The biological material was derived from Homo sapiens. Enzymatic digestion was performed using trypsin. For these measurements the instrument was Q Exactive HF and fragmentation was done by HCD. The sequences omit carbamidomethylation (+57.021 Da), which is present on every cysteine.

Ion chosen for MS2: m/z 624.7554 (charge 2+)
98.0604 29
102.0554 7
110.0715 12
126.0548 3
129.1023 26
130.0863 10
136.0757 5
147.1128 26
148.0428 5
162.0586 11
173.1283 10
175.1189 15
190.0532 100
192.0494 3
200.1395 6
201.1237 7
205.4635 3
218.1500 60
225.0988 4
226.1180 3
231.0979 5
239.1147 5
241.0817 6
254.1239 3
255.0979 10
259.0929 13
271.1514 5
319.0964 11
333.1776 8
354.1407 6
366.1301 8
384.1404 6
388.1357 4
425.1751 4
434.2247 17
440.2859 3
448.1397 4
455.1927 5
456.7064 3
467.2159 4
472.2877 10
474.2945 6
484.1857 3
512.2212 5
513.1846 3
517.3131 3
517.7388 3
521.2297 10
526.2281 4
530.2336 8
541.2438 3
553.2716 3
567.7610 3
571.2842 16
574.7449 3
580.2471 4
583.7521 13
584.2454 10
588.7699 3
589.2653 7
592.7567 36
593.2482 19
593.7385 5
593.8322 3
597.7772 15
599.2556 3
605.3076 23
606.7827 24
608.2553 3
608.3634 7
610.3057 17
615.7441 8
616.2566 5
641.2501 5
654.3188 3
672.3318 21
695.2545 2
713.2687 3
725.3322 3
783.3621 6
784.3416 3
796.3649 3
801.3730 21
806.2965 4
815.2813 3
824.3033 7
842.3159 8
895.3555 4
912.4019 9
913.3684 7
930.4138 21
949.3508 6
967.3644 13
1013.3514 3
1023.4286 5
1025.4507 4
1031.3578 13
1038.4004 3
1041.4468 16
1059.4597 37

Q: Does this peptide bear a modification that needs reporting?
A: Yes, this peptide carries acetylation on the N-terminus and oxidation on M1.

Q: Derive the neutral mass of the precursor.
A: 1247.496 Da [(m/z − 1.00728) × 2].

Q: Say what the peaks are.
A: imm. E = 102.0554 | imm. H = 110.0715 | y1-18 = 129.1023 | y1-17 = 130.0863 | y1 = 147.1128 | a1 = 162.0586 | b1 = 190.0532 | y2-18 = 200.1395 | y2-17 = 201.1237 | y2 = 218.1500 | internal-ET = 231.0979 | internal-TH = 239.1147 | internal-EE-18 = 241.0817 | b2-64 = 255.0979 | internal-EE = 259.0929 | b2 = 319.0964 | y3 = 333.1776 | internal-HTD = 354.1407 | b3-64 = 384.1404 | internal-EEE = 388.1357 | internal-HTDA = 425.1751 | y4 = 434.2247 | b3 = 448.1397 | y8-18^2 = 456.7064 | b4-64 = 513.1846 | y9-18^2 = 521.2297 | y9^2 = 530.2336 | y5-18 = 553.2716 | y5 = 571.2842 | prec-64^2 = 592.7567 | y6-18 = 654.3188 | y6 = 672.3318 | y7-18 = 783.3621 | y7-17 = 784.3416 | y7 = 801.3730 | b6 = 815.2813 | y8-18 = 912.4019 | y8 = 930.4138 | b8-64 = 967.3644 | b8-18 = 1013.3514 | b8 = 1031.3578 | b9-64 = 1038.4004 | y9-18 = 1041.4468 | y9 = 1059.4597

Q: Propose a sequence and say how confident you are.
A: [Acetyl]-M[Oxidation]EEETHTDAK
P(correct): 99%

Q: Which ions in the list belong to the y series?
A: y1, y2, y3, y4, y5, y6, y7, y8 and y9.

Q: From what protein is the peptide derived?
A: Exosome complex component RRP46 (EXOSC5, Q9NQT4), residues 1 to 10.